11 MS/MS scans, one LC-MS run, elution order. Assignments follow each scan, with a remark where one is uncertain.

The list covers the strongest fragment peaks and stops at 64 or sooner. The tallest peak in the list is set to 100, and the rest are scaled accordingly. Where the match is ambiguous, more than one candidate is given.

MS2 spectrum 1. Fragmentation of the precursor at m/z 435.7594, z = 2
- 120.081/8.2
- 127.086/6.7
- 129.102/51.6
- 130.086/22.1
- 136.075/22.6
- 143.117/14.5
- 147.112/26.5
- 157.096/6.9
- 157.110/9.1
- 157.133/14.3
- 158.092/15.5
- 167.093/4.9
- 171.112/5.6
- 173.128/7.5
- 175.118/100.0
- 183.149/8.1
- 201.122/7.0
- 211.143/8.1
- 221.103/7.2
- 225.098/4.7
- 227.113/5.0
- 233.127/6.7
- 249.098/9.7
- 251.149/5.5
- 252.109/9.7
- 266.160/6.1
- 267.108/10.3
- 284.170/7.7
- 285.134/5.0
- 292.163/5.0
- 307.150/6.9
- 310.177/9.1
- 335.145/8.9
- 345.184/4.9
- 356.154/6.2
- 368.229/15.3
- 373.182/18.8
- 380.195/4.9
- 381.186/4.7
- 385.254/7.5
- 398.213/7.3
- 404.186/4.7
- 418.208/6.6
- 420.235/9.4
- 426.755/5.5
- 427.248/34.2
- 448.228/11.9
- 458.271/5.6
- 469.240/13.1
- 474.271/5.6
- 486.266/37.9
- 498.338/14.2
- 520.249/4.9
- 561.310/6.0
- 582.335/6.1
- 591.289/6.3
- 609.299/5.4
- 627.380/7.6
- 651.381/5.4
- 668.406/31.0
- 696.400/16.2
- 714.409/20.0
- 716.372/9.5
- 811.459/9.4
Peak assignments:
y1+	175.12
y3+	385.25
y4+	498.34
y5+	627.38
y6+	714.41
b3+	373.18
b4+	486.27
b5++	292.16
b6+	696.40
y1-H2O+	157.11
y1-NH3+	158.09
y3-NH3+	368.23
b2-NH3+	227.11
b3-NH3+	356.15
b4-NH3+	469.24
a3+	345.18
a4+	458.27
a6+	668.41
parent-H2O++	426.76
parent-NH3++	427.25
int(LP-CO)	183.15
int(LP)	211.14
Candidates:
  RSELPLR: 98%
Calculated monoisotopic mass: 869.5083 Da; Mass error: -4.7 ppm

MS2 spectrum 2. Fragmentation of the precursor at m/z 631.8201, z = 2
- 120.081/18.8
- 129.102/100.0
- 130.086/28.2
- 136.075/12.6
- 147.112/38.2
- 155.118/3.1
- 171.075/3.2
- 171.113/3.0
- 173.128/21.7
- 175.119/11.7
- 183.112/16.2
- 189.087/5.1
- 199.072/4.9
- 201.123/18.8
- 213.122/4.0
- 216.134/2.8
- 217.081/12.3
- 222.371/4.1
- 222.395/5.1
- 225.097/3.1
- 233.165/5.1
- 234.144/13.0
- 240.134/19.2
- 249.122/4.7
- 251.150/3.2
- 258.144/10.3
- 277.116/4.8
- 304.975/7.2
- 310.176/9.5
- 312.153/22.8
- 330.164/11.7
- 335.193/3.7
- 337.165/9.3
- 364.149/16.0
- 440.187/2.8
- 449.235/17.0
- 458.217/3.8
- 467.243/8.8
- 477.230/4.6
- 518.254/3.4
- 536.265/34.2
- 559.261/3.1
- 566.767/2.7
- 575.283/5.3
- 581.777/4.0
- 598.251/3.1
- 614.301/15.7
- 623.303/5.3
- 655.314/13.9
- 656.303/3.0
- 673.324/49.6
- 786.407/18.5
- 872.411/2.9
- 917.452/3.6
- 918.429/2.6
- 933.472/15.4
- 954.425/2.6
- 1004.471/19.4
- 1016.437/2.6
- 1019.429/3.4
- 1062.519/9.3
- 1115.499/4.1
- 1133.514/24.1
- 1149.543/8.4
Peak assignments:
y1+	147.11
y2+	234.14
y3+	335.19
y4+	449.24
y5+	536.27
y6+	673.32
y6++	337.17
y7+	786.41
y8+	933.47
y8++	467.24
y9+	1062.52
y10+	1149.54
y10++	575.28
b2+	201.12
b3+	330.16
b4+	477.23
y1-H2O+	129.10
y1-NH3+	130.09
y2-H2O+	216.13
y5-H2O+	518.25
y6-H2O+	655.31
y6-NH3+	656.30
y10-NH3++	566.77
b2-H2O+	183.11
b3-H2O+	312.15
a2+	173.13
parent-NH3++	623.30
int(TS-H2O)	171.08
int(TS)	189.09
int(SE-H2O)	199.07
int(SE)	217.08
int(HS)	225.10
int(EF-CO)	249.12
int(IH)	251.15
int(EF)	277.12
int(SEF)	364.15
int(HSNT)	440.19
imm. F	120.08
Candidates:
  LSEFIHSNTSK: 99%
Calculated monoisotopic mass: 1261.6303 Da; Mass error: -3.7 ppm; From protein: Protein TASOR (Tasor, Q69ZR9)

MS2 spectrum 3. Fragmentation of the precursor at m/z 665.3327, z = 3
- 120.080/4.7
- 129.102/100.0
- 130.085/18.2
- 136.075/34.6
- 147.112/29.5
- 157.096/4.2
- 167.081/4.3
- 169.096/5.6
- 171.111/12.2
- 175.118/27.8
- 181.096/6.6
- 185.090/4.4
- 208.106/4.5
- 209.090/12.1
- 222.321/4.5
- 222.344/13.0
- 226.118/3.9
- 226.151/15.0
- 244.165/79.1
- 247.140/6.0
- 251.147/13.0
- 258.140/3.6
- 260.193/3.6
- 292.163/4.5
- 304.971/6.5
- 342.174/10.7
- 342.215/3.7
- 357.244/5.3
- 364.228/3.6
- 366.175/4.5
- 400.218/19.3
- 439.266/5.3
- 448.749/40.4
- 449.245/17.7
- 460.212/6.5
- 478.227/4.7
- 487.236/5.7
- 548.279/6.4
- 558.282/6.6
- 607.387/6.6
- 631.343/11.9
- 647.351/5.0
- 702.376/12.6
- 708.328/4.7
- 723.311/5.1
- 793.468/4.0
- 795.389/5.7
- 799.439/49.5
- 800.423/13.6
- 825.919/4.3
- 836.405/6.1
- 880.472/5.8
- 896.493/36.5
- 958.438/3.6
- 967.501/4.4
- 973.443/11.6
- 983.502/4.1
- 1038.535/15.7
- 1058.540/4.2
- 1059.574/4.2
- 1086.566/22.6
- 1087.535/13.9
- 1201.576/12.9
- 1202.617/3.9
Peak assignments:
y1+	175.12
y6+	631.34
y7+	702.38
y8+	799.44
y8++	400.22
y9+	896.49
y9++	448.75
y18++	836.41
b2+	226.12
b2-H2O+	208.11
b2-NH3+	209.09
b5-NH3+	478.23
b8-H2O+	708.33
Candidates:
  QPPTASSGPSTSPPAGATLNR: 90%
Calculated monoisotopic mass: 1992.9865 Da; Mass error: -5.1 ppm; From protein: Mucosa-associated lymphoid tissue lymphoma translocation protein 1 homolog (Malt1, Q2TBA3)

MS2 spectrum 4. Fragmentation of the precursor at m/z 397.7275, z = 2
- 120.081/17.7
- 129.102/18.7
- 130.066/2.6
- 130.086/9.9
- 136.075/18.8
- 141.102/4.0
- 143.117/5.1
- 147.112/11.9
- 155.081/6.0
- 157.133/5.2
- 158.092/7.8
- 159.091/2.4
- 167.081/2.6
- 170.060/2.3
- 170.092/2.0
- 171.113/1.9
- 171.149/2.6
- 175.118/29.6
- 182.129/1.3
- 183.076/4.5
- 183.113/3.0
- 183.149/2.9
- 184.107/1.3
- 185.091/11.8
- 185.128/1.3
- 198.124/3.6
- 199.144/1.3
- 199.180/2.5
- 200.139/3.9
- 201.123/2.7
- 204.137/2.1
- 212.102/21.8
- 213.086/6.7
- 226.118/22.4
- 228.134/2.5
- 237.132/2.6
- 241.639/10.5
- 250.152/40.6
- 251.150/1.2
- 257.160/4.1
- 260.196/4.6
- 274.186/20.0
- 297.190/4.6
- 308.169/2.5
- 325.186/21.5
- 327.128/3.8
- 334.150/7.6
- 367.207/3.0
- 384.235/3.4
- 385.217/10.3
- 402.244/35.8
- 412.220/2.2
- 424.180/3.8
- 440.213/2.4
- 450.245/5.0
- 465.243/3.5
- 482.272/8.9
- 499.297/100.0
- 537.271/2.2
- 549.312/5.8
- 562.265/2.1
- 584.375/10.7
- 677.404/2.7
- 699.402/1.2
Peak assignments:
y1+	175.12
y2+	274.19
y3+	402.24
y4+	499.30
y4++	250.15
b2+	183.08
y1-NH3+	158.09
y2-NH3+	257.16
y3-H2O+	384.24
y3-NH3+	385.22
y4-NH3+	482.27
y4-NH3++	241.64
a2+	155.08
int(AL-CO)	157.13
int(AL)	185.13
int(PQ-CO)	198.12
int(QV-CO)	200.14
int(PQ)	226.12
int(QV)	228.13
int(PQV)	325.19
Candidates:
  (pyro)-QALPQVR: 99%
Calculated monoisotopic mass: 793.4446 Da; Mass error: -5.3 ppm; From protein: Copine-1 (Cpne1, Q8C166)

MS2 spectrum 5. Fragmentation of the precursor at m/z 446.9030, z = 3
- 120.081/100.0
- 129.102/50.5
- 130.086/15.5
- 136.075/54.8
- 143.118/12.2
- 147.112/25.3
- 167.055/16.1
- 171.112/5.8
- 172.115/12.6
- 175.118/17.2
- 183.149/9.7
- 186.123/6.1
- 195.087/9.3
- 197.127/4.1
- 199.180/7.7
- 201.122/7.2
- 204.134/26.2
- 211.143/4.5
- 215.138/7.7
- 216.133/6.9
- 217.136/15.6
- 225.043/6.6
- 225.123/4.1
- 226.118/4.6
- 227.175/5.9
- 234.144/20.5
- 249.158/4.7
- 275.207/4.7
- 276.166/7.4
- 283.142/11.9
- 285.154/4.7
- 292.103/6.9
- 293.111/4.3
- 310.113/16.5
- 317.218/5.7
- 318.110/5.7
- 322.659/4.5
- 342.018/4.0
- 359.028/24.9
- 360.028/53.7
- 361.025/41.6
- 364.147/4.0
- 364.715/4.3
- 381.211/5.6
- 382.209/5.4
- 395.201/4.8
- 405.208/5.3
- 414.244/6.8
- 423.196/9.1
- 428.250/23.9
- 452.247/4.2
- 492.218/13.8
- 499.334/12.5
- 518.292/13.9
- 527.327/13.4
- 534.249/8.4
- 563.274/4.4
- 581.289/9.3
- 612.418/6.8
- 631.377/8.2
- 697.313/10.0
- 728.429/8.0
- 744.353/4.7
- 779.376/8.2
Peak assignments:
y1+	147.11
y2+	234.14
y5+	518.29
y6+	631.38
y7+	728.43
y7++	364.72
y11+++	382.21
b2+	195.09
b3+	310.11
b4+	423.20
y1-H2O+	129.10
y1-NH3+	130.09
y2-H2O+	216.13
b3-H2O+	292.10
b5-H2O+	492.22
a4+	395.20
Candidates:
  HGDISTPLGNLSK: 99%
Calculated monoisotopic mass: 1337.6939 Da; Mass error: -5.0 ppm; From protein: DNA replication ATP-dependent helicase/nuclease DNA2 (Dna2, Q6ZQJ5)

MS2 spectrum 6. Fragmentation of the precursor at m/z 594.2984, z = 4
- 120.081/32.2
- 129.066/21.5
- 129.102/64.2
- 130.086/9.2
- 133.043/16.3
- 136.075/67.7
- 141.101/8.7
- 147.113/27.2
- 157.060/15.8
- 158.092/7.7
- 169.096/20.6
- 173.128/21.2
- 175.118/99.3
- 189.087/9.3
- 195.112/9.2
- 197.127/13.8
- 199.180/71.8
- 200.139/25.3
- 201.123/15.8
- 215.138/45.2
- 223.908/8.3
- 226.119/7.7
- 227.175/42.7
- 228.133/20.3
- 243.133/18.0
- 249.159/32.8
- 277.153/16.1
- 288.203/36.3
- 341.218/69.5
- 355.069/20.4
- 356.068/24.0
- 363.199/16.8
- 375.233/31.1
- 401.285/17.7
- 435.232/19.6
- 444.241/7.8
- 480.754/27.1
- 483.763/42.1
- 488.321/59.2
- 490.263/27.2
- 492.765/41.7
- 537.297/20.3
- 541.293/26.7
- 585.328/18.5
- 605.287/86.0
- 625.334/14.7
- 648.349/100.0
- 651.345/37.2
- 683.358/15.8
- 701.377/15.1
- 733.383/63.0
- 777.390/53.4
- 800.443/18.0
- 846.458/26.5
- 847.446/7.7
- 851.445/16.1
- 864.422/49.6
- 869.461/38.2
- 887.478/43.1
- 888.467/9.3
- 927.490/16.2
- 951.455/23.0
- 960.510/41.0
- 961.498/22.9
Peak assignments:
y1+	175.12
y2+	288.20
y3+	401.29
y4+	488.32
y5+	648.35
y6+	777.39
y7+	864.42
y8+	951.46
b2+	243.13
b6+	701.38
b7+	800.44
b8+	887.48
b8++	444.24
b9++	492.77
b10++	541.29
b12++	625.33
y1-NH3+	158.09
b6-H2O+	683.36
b8-H2O+	869.46
b8-H2O++	435.23
b9-H2O++	483.76
a2+	215.14
int(PA-CO)	141.10
int(PA)	169.10
int(SL-CO)	173.13
int(PP)	195.11
int(LL-CO)	199.18
int(SL)	201.12
int(LL)	227.18
imm. C(cam)	133.04
Candidates:
  ELLAHHVSPPPASSSSEC(cam)SLIR: 99%
Calculated monoisotopic mass: 2373.1747 Da; Mass error: -4.3 ppm; From protein: General transcription factor IIH subunit 2 (Gtf2h2, Q9JIB4)

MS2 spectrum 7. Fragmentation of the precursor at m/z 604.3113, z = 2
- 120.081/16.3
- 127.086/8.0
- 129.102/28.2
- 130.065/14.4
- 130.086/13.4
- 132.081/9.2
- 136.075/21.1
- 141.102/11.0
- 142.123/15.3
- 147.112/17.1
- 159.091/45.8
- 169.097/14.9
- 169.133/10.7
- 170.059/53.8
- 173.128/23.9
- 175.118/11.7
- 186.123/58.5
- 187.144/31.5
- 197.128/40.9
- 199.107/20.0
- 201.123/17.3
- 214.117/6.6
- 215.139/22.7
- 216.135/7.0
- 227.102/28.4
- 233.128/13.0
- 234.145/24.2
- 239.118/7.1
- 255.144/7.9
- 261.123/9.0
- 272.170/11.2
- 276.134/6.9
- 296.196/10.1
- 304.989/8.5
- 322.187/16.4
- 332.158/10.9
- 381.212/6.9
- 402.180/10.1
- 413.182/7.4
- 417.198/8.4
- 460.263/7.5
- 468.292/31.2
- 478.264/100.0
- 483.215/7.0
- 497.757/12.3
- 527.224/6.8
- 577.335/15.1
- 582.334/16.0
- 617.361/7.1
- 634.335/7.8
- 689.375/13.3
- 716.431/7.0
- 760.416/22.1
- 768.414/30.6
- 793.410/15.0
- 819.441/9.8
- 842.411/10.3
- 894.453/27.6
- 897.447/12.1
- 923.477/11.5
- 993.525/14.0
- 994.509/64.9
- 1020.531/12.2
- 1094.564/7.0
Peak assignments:
y1+	175.12
y2+	272.17
y4+	468.29
y5+	582.33
y6+	768.41
y7+	897.45
y8+	994.51
y8++	497.76
b2+	214.12
y2-NH3+	255.14
a2+	186.12
int(PEW)	413.18
int(PEWN)	527.22
imm. W	159.09
Candidates:
  NVPEWNPVPR: 99%
Calculated monoisotopic mass: 1206.6146 Da; Mass error: -5.4 ppm; From protein: B-TFIID TATA-box binding protein associated factor 1 (Btaf1, E9QAE3)
Probable co-eluting peptide: ITVTSEVPFSK, charge 2, m/z 604.33; its peaks: y1+ 147.11, b2+ 215.14, y2+ 234.15, y3+ 381.21, y4+ 478.26, y5+ 577.34, y7+ 793.41, y8+ 894.45, y9+ 993.53, y10+ 1094.56

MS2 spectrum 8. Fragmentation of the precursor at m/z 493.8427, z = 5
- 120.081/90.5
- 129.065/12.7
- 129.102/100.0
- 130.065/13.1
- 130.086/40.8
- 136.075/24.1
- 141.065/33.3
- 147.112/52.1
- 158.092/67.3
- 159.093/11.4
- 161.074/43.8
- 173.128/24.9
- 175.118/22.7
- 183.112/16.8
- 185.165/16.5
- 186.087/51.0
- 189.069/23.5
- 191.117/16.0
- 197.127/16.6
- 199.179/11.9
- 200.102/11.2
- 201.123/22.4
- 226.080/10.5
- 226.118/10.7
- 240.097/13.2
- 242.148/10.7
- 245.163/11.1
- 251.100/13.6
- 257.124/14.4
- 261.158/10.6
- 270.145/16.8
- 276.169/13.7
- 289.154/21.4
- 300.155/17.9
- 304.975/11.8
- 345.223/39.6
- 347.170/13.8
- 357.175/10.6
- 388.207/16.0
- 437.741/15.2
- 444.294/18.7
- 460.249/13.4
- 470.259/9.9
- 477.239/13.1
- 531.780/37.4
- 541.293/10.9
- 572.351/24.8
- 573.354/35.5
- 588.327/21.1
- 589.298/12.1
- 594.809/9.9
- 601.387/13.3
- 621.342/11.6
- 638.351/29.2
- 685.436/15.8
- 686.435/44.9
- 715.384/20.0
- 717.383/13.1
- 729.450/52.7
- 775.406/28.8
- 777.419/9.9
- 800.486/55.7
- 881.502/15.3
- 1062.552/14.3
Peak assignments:
y1+	147.11
y5+	638.35
y6+	775.41
y6++	388.21
y9+	1062.55
y9++	531.78
y10++	588.33
b2+	189.07
y1-H2O+	129.10
y1-NH3+	130.09
a2+	161.07
int(ENL)	357.18
imm. F	120.08
Candidates:
  GMENLDKDNSSVLSSIHSEFKK: 90%
Calculated monoisotopic mass: 2464.1904 Da; Mass error: -5.4 ppm; From protein: Gene model 773, (NCBI) (Gm773, Q3TML4)
Probable co-eluting peptide: ADILQVGLR, charge 2, m/z 492.79; its peaks: y1+ 175.12, b3+ 300.16, y3+ 345.22, y4+ 444.29, b5+ 541.29, y5+ 572.35, y6+ 685.44

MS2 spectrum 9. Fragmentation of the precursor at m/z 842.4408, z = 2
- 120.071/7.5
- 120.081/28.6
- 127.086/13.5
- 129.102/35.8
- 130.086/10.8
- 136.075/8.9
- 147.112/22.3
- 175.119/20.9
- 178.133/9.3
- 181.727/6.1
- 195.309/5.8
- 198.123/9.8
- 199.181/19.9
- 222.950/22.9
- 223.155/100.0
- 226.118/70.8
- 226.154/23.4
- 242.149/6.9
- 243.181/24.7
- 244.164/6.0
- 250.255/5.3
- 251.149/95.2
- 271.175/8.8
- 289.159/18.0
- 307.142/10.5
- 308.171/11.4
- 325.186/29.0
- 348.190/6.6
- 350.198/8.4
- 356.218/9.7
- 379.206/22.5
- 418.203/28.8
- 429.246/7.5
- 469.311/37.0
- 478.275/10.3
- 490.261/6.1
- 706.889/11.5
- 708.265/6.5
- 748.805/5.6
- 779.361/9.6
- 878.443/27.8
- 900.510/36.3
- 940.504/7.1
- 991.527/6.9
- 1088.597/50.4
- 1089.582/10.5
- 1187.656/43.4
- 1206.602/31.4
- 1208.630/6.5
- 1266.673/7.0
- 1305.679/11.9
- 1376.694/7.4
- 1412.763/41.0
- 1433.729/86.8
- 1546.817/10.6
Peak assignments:
y1+	175.12
y2+	289.16
y3+	418.20
y6+	779.36
y7+	878.44
y8+	991.53
y10+	1206.60
y11+	1305.68
y12+	1376.69
y13+	1433.73
y14+	1546.82
b2+	251.15
b3+	308.17
b4+	379.21
b5+	478.28
b12+	1266.67
a2+	223.16
int(LGA)	242.15
imm. F	120.08
Candidates:
  HLGAVNTIVFVDENR: 99%
Calculated monoisotopic mass: 1682.8740 Da; Mass error: -4.1 ppm; From protein: Pre-mRNA-processing factor 17 (Cdc40, Q9DC48)

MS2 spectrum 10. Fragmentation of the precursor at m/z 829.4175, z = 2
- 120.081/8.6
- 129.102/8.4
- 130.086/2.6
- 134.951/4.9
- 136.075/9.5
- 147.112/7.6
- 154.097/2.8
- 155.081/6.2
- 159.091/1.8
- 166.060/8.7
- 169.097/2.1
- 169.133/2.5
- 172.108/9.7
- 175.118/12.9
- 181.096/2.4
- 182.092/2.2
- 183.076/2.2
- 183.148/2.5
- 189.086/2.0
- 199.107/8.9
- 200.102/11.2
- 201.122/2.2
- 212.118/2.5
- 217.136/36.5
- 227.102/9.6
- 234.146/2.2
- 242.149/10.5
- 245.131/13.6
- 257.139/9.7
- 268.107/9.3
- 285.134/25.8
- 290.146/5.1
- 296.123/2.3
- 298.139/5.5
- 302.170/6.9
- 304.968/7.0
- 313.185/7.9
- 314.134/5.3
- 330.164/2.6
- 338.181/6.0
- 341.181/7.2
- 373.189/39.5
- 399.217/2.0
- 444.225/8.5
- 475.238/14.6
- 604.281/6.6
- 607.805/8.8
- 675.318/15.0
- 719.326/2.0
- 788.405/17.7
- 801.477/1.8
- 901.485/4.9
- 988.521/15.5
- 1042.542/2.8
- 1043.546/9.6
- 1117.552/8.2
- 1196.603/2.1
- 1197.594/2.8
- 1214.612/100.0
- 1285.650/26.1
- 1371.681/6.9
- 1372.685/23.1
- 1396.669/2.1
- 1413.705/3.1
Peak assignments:
y1+	175.12
y2+	338.18
y3+	475.24
y4+	604.28
y5+	675.32
y6+	788.41
y7+	901.49
y8+	988.52
y9+	1117.55
y10+	1214.61
y10++	607.81
y11+	1285.65
y12+	1413.71
b2+	245.13
b3+	373.19
b4+	444.23
y10-H2O+	1196.60
y10-NH3+	1197.59
y12-NH3+	1396.67
a2+	217.14
int(AP)	169.10
int(QA-CO)	172.11
int(PE-CO)	199.11
int(QA)	200.10
int(SI)	201.12
int(PE)	227.10
int(LQ)	242.15
int(PES-H2O)	296.12
int(APE)	298.14
int(LQA)	313.19
int(PES)	314.13
int(ESI)	330.16
imm. Y	136.08
Candidates:
  MLQAPESILAEHYR: 99%
Calculated monoisotopic mass: 1656.8294 Da; Mass error: -5.4 ppm; From protein: Nucleoside diphosphate kinase, mitochondrial (Nme4, Q9WV84)

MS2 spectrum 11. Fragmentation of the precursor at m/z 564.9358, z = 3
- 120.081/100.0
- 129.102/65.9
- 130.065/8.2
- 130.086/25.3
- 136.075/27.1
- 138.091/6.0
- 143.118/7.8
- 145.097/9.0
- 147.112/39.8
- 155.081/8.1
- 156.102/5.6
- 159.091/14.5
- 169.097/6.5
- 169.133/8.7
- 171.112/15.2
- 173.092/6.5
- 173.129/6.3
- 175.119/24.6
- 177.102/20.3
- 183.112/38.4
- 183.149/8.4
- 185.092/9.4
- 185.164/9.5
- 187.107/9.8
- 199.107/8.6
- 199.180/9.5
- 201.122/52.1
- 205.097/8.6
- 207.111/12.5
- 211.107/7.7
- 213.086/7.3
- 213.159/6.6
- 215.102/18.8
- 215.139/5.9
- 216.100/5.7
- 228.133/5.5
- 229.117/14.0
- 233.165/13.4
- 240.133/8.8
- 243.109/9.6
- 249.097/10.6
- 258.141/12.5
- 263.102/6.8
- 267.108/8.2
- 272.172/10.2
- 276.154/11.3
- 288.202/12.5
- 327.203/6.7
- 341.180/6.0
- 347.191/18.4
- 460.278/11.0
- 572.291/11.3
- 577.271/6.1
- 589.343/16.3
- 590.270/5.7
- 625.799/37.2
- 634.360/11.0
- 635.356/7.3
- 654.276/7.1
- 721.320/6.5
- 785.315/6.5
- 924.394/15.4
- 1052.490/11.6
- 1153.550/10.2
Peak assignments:
y1+	147.11
y9+	1052.49
y10+	1153.55
y10++	577.27
y1-H2O+	129.10
y1-NH3+	130.09
y2-NH3+	187.11
imm. F	120.08
imm. W	159.09
Candidates:
  QGPWATFSAIEWDGK: 60%

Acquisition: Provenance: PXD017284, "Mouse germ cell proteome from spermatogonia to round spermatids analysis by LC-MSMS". Species sampled: Mus musculus. Proteomic profiling of mouse male germ cells isolated at nine sub-stages of spermatogenesis, from spermatogonia through meiosis to round spermatids. Each sample's peptides were split into five high-pH fractions and each fraction was analysed three times. Proteolysis was carried out with trypsin. Instrument and fragmentation method: Q Exactive HF, HCD.